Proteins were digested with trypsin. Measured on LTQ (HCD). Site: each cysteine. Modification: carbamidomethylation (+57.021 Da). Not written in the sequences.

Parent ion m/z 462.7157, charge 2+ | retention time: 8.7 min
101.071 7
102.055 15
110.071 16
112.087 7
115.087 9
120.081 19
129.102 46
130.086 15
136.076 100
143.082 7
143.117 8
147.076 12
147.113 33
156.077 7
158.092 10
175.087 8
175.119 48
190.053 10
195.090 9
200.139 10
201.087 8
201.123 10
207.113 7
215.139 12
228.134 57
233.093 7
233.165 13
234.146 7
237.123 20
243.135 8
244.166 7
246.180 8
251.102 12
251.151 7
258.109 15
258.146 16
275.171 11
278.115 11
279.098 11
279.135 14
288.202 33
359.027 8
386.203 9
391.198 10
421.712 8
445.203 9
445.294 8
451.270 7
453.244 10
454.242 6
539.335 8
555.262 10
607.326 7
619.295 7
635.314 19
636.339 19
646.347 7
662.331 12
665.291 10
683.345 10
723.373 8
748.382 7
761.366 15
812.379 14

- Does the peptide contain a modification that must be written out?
  No modification to report.

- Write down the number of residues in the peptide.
  A total of 7 residues.

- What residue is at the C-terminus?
  The residue is lysine (K).

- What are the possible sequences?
  - YDEIEQK - probable

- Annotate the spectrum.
  y1 147.11
y2 275.17
y6 761.37
b2 279.10
y1-H2O 129.10
y1-NH3 130.09
y2-NH3 258.15
y3-H2O 386.20
a2 251.10
Q immonium 101.07
E immonium 102.06
Y immonium 136.08

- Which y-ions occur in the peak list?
  y1, y2 and y6.

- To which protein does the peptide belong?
  T10O22.4 (Q9LM39), residues 299 to 305 (shared; other genes: 4).

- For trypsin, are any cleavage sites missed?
  The peptide contains none.